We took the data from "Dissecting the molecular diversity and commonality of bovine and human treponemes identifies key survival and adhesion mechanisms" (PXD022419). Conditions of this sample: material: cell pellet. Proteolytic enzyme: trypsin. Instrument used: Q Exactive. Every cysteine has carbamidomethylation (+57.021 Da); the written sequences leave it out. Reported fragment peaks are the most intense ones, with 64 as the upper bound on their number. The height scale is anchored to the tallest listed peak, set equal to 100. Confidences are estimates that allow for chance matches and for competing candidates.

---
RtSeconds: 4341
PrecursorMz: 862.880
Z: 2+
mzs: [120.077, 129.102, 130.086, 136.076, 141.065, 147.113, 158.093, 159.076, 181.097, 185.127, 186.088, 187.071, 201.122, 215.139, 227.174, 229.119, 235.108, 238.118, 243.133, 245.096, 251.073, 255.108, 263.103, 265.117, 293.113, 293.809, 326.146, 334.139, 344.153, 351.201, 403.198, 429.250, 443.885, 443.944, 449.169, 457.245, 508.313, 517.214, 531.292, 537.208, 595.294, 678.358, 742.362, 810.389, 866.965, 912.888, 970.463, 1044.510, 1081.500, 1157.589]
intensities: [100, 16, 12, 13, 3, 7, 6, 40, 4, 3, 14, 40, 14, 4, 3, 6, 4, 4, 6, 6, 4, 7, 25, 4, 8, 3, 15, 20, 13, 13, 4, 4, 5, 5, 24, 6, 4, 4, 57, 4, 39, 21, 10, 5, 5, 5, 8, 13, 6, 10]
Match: DAFDIEYEFPM(+15.99)GFK
Match confidence: very high, 99%
Modified residues: oxidation on M11
Share of listed intensity explained: 49%
Backbone bonds with an ion: 7 of 13
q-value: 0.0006
Protein: Glycine--tRNA ligase (glyQS, A0A0B7GZ58)
Neutral mass: 1723.745 Da
Fragment ions:
129.102	y1-H2O
130.086	y1-NH3
136.076	Imm-Y
147.113	y1
159.076	a2
187.071	b2
334.139	b3
351.201	y3
449.169	b4
531.292	y5-CH4SO
595.294	y5
678.358	y6-CH4SO
742.362	y6
970.463	y8-CH4SO